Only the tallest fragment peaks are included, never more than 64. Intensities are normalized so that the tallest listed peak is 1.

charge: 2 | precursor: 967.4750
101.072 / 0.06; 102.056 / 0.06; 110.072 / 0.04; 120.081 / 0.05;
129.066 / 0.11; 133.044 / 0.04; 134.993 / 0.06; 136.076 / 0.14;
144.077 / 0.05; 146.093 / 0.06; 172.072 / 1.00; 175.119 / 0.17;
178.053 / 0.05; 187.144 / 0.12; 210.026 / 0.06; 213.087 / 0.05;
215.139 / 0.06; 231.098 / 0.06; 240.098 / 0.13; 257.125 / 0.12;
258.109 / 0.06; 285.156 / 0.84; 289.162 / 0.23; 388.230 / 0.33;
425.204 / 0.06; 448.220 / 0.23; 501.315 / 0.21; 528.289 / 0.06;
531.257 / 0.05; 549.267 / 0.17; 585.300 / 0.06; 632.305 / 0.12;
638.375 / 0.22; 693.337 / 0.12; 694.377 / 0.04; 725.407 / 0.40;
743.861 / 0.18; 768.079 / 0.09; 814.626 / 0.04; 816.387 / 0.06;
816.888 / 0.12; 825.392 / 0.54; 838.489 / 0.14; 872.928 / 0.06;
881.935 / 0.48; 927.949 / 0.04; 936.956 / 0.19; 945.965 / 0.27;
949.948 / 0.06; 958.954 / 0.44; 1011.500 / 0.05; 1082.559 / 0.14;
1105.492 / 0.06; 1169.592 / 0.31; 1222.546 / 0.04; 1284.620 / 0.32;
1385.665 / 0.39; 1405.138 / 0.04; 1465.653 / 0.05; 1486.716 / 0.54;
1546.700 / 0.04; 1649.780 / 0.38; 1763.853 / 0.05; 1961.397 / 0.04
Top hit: (carb)-QIYTTDSDEISHIVNR, probability 0.99
Modifications: carbamylation on the N-terminus | Molecular formula: C81H128N24O31 | Intensity explained: 78% | Bond coverage: 14 of 15 | Organism: Homo sapiens | Neutral mass: 1932.935 Da | Order taken from the database: D8-E9
Annotation: Q immonium = 101.07; E immonium = 102.06; H immonium = 110.07; Y immonium = 136.08; a1 = 144.08; b1 = 172.07; y1 = 175.12; b2 = 285.16; y2 = 289.16; y3 = 388.23; b3 = 448.22; y4 = 501.32; b4-H2O = 531.26; b4 = 549.27; y10 2+ = 585.30; b5-H2O = 632.31; y5 = 638.38; y12 2+ = 693.34; y6 = 725.41; y13 2+ = 743.86; y14-H2O 2+ = 816.39; y14 2+ = 825.39; y7 = 838.49; y15-H2O 2+ = 872.93; y15 2+ = 881.94; parent-NH3 2+ = 958.95; y9 = 1082.56; y10 = 1169.59; y11 = 1284.62; y12 = 1385.67; y13 = 1486.72; b13 = 1546.70; y14 = 1649.78

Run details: Species: Homo sapiens. Protease used: trypsin. The fragmentation method was HCD.